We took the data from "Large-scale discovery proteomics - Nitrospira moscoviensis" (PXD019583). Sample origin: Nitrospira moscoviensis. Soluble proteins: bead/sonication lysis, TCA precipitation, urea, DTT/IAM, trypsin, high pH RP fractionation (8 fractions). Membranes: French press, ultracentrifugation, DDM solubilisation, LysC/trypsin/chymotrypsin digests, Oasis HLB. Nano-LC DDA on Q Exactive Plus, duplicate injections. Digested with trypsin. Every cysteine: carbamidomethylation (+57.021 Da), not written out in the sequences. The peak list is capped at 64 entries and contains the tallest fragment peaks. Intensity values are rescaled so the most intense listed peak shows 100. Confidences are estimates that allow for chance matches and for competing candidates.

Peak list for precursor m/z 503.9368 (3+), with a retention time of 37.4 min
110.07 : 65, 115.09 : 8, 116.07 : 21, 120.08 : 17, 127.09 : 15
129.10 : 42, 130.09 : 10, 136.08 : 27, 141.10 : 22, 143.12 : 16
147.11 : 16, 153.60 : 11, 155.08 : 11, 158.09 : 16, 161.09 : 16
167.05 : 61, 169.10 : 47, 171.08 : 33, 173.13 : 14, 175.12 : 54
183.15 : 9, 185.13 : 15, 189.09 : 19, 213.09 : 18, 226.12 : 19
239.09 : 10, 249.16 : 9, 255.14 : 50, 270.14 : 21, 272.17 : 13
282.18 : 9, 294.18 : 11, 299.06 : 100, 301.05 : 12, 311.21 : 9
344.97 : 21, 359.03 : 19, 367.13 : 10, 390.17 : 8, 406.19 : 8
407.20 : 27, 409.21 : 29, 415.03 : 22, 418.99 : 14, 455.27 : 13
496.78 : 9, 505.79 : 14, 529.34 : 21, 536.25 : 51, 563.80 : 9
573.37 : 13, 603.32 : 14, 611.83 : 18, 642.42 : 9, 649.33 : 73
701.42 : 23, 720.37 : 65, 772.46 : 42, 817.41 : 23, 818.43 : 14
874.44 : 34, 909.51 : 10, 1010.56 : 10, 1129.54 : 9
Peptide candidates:
1. STVPDTHAQTLLAR [99%]
Formula: C64H108N20O22; Monoisotopic mass: 1508.7947 Da; Error: -4.1 ppm; Bonds covered: 8 of 13; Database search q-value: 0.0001; Protein's organism: Nitrospira moscoviensis; Residues the ladder does not order: S1-T2, P4-D5, T10-A13
Assignments: 175.12: y1; 573.37: y5; 701.42: y6; 772.46: y7; 909.51: y8; 455.27: y8++; 1010.56: y9; 505.79: y9++; 611.83: y11++; 189.09: b2; 158.09: y1-NH3; 496.78: y9-H2O++; 603.32: y11-NH3++; 171.08: b2-H2O; 270.14: b3-H2O; 161.09: a2; 110.07: Imm-H